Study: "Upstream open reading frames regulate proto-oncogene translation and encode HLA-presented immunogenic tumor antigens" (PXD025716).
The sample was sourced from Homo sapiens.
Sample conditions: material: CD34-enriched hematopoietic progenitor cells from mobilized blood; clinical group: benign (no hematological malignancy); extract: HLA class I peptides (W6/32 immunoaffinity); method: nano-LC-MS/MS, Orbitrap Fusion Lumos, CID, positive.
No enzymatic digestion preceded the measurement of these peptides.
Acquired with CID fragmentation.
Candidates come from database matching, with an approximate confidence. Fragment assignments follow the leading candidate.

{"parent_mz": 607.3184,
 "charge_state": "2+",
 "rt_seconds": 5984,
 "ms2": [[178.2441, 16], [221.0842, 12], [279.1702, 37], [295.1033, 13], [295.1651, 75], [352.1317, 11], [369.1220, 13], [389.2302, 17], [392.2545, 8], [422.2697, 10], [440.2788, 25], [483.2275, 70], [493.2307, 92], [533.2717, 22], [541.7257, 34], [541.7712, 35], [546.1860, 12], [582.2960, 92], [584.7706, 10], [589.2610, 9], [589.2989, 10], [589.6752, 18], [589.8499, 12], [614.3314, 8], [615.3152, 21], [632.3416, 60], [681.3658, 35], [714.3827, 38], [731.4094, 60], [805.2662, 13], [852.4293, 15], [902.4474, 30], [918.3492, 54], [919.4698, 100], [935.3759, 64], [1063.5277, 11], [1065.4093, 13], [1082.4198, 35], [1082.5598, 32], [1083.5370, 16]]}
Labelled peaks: 295.1651 (y2), 352.1317 (int GMY), 483.2275 (y4), 533.2717 (b5), 582.2960 (y5), 614.3314 (b6-H2O), 615.3152 (b6-NH3), 632.3416 (b6), 681.3658 (y6), 714.3827 (b7-NH3), 731.4094 (b7), 852.4293 (y8), 902.4474 (b9-NH3), 919.4698 (b9)
Best match: FTLGNVVGMYL
How sure: almost certain
Elemental formula: C57H88N12O15S | Calculated monoisotopic mass: 1212.6213 Da | Precursor error: +0.8 ppm | Matched intensity: 51% | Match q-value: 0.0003 | From protein: Short transmembrane mitochondrial protein 1 (STMP1, E0CX11) | Location: 8-18 | Observed mass: 1212.622 Da | Residues the ladder does not order: F1-L3, G4-N5, G8-M9, Y10-L11